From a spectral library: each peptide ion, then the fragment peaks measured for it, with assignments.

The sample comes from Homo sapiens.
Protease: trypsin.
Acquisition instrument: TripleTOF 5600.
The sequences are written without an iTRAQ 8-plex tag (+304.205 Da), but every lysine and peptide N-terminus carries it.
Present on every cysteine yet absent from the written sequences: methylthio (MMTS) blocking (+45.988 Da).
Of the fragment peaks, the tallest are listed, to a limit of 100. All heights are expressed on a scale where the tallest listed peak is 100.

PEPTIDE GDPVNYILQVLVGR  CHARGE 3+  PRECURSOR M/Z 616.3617
(131.07, 2)
(131.12, 2)
(136.08, 9) [Y immonium]
(175.12, 4) [y1]
(232.14, 6) [y2]
(242.15, 7)
(247.08, 3)
(250.12, 5)
(304.10, 3)
(331.22, 4)
(341.23, 5)
(377.14, 3)
(378.14, 9)
(444.30, 7) [y4]
(472.15, 3)
(475.74, 5)
(477.27, 30) [b2]
(506.18, 7)
(508.19, 4)
(542.16, 15)
(543.36, 12) [y5]
(544.16, 30)
(574.31, 8) [b3]
(578.14, 32)
(580.14, 100)
(614.17, 5)
(619.94, 2)
(671.42, 10) [y6]
(673.36, 4)
(686.34, 3)
(757.37, 2)
(784.50, 13) [y7]
(785.53, 2)
(787.39, 2)
(787.44, 5) [b5]
(827.42, 2)
(897.61, 2)
(898.60, 3)
(920.56, 2)
(949.46, 2)
(950.49, 4) [b6]
(1063.61, 3)
(1175.70, 2)
(1175.77, 1)
(1176.67, 2) [b8]
ID confidence: firm, 99%

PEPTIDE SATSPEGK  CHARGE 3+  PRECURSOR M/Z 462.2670
(102.06, 2)
(125.07, 2)
(129.10, 4)
(130.09, 6)
(139.09, 7)
(141.10, 14)
(142.09, 2)
(143.10, 23)
(145.11, 25)
(147.11, 14)
(149.12, 4)
(153.11, 9)
(157.10, 10)
(158.08, 2)
(159.11, 3)
(160.09, 3)
(161.11, 6)
(162.10, 2)
(163.11, 6)
(165.12, 2)
(171.08, 14)
(185.09, 9)
(187.12, 5)
(188.11, 4)
(188.15, 4)
(196.11, 2)
(199.11, 38)
(200.18, 4)
(201.18, 72)
(203.18, 19)
(204.14, 2)
(205.19, 13)
(219.19, 47)
(221.20, 9)
(222.13, 4)
(223.20, 6)
(227.11, 32)
(242.11, 5)
(243.10, 2)
(245.13, 2)
(259.10, 2)
(272.15, 2)
(284.12, 4) [int(PEG)]
(286.15, 2)
(290.15, 7)
(296.12, 2)
(303.20, 4)
(304.22, 5)
(305.21, 15) [intact tag]
(308.17, 6) [y6^3]
(314.14, 3)
(315.17, 2)
(317.18, 7)
(341.02, 3)
(362.23, 6)
(364.26, 5) [a1]
(367.22, 2)
(373.23, 3)
(374.23, 51)
(391.24, 4)
(392.24, 47) [b1]
(401.19, 3)
(403.28, 4)
(404.28, 3)
(417.27, 6)
(419.25, 5)
(434.29, 3) [y1-NH3]
(435.29, 9) [a2]
(445.27, 15) [b2-H2O]
(450.32, 4)
(451.32, 23) [y1]
(507.34, 4)
(508.34, 100) [y2]
(518.33, 2)
(519.32, 3)
(520.30, 10)
(521.36, 3)
(536.34, 5) [a3]
(545.33, 3)
(546.31, 52) [b3-H2O]
(563.33, 3)
(564.32, 19) [b3]
(582.35, 3)
(589.33, 5)
(605.35, 3)
(607.34, 3)
(615.34, 13)
(619.37, 19) [y3-H2O]
(620.40, 9)
(623.36, 12) [a4]
(633.35, 30) [b4-H2O]
(636.39, 2)
(637.38, 45) [y3]
(647.37, 4)
(651.36, 32) [b4]
(698.42, 2)
(716.43, 4) [y4-H2O]
(734.43, 22)
(734.44, 31) [y4]
(780.52, 2)
ID confidence: firm, 99%

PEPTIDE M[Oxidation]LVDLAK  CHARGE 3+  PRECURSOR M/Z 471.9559
(104.05, 5) [M immonium]
(129.10, 6)
(130.09, 5)
(136.08, 5)
(139.09, 9)
(141.10, 14)
(142.10, 3)
(143.10, 30)
(145.11, 22)
(147.11, 17)
(149.12, 5)
(157.10, 8)
(158.09, 5)
(159.10, 8)
(160.09, 3)
(161.11, 4)
(162.10, 3)
(163.11, 6)
(165.11, 6)
(175.12, 3)
(183.11, 5)
(185.12, 3)
(185.16, 10)
(187.12, 9)
(188.11, 3)
(188.15, 4)
(197.13, 3)
(201.12, 17)
(201.18, 62)
(203.18, 21)
(205.19, 15)
(213.11, 3)
(215.12, 11)
(219.19, 33)
(221.20, 11)
(223.20, 5)
(226.16, 3) [y1^2]
(226.63, 10)
(229.12, 7)
(232.15, 2)
(233.13, 8)
(237.17, 3)
(243.14, 3)
(302.15, 3)
(303.21, 3)
(304.22, 12)
(305.21, 58) [intact tag]
(328.19, 6) [int(LVD)]
(330.15, 3)
(374.23, 3)
(376.26, 7)
(388.25, 30)
(390.30, 4)
(392.24, 3)
(404.28, 32)
(408.26, 3)
(409.22, 4)
(418.29, 30)
(419.24, 2)
(433.28, 3)
(434.26, 5)
(435.24, 3)
(436.25, 9)
(450.32, 5)
(451.24, 6)
(451.32, 93) [y1]
(452.25, 100) [b1]
(461.30, 3)
(475.36, 3)
(477.30, 3)
(501.33, 7) [b2-CH4SO]
(503.35, 12)
(508.33, 7)
(521.35, 3)
(522.36, 41) [y2]
(523.35, 3)
(537.34, 11) [a2]
(549.32, 3)
(550.38, 4)
(562.31, 4)
(564.32, 3)
(564.39, 3)
(565.33, 60) [b2]
(582.36, 7)
(600.39, 3)
(616.43, 4)
(620.33, 4)
(635.44, 10) [y3]
(636.41, 3)
(637.39, 3)
(664.37, 23)
(693.41, 3)
(715.43, 13) [b4-CH4SO]
(731.46, 5)
(733.45, 3)
(750.46, 25) [y4]
(764.37, 4)
(777.43, 4)
(779.42, 32) [b4]
(892.51, 5) [b5]
ID confidence: firm, 99%

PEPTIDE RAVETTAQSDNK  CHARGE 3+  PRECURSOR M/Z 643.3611
(143.10, 43)
(145.11, 29)
(158.08, 36)
(159.10, 29)
(160.09, 29)
(163.11, 36)
(201.18, 100)
(205.19, 21)
(219.19, 43)
(223.21, 29)
(380.73, 29) [b4^2]
(388.28, 14)
(417.26, 21)
(431.26, 29) [b5^2]
(444.28, 21)
(451.33, 27)
(504.36, 21) [a2]
(514.31, 22)
(565.36, 71) [y2]
(581.33, 21) [b8^2]
(615.37, 29)
(638.01, 21)
(660.27, 14)
(680.39, 36) [y3]
(682.35, 14)
(759.44, 14)
(760.42, 14)
(760.51, 14)
(767.42, 36) [y4]
(800.47, 14)
(878.43, 14)
(884.99, 14)
(895.47, 17) [y5]
(918.59, 14)
(944.52, 14)
(945.57, 14)
(946.54, 14)
(967.56, 14)
(989.57, 14)
(1005.61, 29)
(1033.56, 14)
(1033.63, 21)
(1034.59, 14)
(1220.63, 7)
(1220.68, 7)
(1328.70, 7)
(1328.76, 7)
(1348.65, 14)
(1396.66, 7)
(1444.26, 7)
(1461.74, 7)
(1481.81, 7)
(1541.71, 8)
ID confidence: firm, 99%

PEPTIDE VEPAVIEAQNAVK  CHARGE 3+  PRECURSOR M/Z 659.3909
(101.08, 5)
(129.10, 4)
(136.08, 5)
(139.09, 6)
(141.10, 12)
(143.10, 25)
(145.11, 19)
(147.11, 12)
(149.12, 8)
(155.09, 5)
(157.10, 4)
(158.09, 4)
(159.11, 6)
(161.11, 5)
(167.08, 3)
(169.10, 5)
(171.12, 3)
(175.12, 8)
(183.08, 9)
(185.17, 6)
(186.09, 3)
(187.12, 4)
(188.11, 5)
(197.12, 3)
(200.11, 7)
(201.08, 3)
(201.12, 3)
(201.18, 47)
(203.18, 16)
(205.19, 14)
(215.13, 11)
(219.20, 25)
(221.20, 9)
(223.21, 6)
(226.09, 5)
(243.13, 21)
(269.13, 4)
(297.13, 4)
(304.22, 9)
(305.21, 19) [intact tag]
(311.14, 5)
(314.16, 8)
(315.69, 5)
(342.15, 8)
(344.17, 4)
(351.21, 8)
(359.17, 4)
(376.29, 7)
(390.30, 5)
(400.74, 6)
(404.28, 28) [b1]
(418.30, 35)
(419.31, 4)
(434.26, 8)
(450.31, 5)
(451.32, 79) [y1]
(457.30, 6)
(505.33, 7) [a2]
(519.34, 4)
(531.38, 23)
(533.32, 56) [b2]
(534.34, 11)
(547.34, 8)
(549.38, 6)
(550.39, 52) [y2]
(552.37, 12)
(564.40, 5)
(572.28, 4)
(621.42, 24) [y3]
(630.36, 4)
(632.41, 4)
(644.47, 12)
(649.42, 22)
(673.42, 5) [a4]
(701.42, 59) [b4]
(718.44, 6) [y4-NH3]
(727.50, 11)
(735.47, 17) [y4]
(736.46, 6)
(745.52, 3)
(763.47, 11)
(772.47, 16)
(800.48, 100) [b5]
(846.50, 7) [y5-NH3]
(856.51, 4)
(863.54, 4) [y5]
(874.53, 13)
(899.51, 7)
(913.56, 23) [b6]
(943.54, 4)
(1012.60, 9)
(1013.59, 14)
(1014.58, 5)
(1040.61, 4)
(1042.59, 6) [b7]
(1042.66, 5)
(1104.62, 6)
(1113.67, 5)
(1114.66, 4)
(1426.79, 5) [b11]
ID confidence: firm, 99%